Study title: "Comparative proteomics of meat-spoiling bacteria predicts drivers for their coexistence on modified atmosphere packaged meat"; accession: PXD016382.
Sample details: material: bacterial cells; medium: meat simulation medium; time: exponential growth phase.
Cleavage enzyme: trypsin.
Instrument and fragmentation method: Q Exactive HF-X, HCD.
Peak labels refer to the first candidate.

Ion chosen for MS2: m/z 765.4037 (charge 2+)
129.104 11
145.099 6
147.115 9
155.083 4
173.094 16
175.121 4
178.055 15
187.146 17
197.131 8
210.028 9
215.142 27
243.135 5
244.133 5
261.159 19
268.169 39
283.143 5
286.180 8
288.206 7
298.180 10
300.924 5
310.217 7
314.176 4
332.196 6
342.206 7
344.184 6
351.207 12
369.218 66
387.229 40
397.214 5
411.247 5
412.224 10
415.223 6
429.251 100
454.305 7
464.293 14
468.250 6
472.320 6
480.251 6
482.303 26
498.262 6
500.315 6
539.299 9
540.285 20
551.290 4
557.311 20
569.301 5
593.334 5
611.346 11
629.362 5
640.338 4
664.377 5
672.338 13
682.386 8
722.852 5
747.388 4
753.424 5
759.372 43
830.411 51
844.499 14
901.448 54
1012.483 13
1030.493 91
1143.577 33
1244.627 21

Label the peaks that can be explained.
429.251 y4; 1030.493 y10; 369.218 b4-H2O; 901.448 y9; 830.411 y8; 759.372 y7; 387.229 b4; 268.169 b3-H2O; 1143.577 y11; 215.142 internal TL; 482.303 b5-H2O; 1244.627 y12; 540.285 y5-NH3; 557.311 y5; 261.159 y2; 187.146 internal TL-CO; 173.094 b2; 1012.483 y10-H2O; 672.338 y6; 611.346 b6-H2O; 129.104 y1-H2O; 412.224 y4-NH3; 147.115 y1; 682.386 b7-H2O; 286.180 b3; 197.131 internal TL-H2O; 472.320 a5; 145.099 a2; 500.315 b5; 332.196 y3; 344.184 internal TIE; 415.223 internal TIEA; 283.143 internal PAN; 753.424 b8-H2O; 629.362 b6; 243.135 internal IE; 244.133 y2-NH3; 155.083 b2-H2O; 314.176 internal IEA

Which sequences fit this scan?
ATLTIEAASDQPANK, probability 99%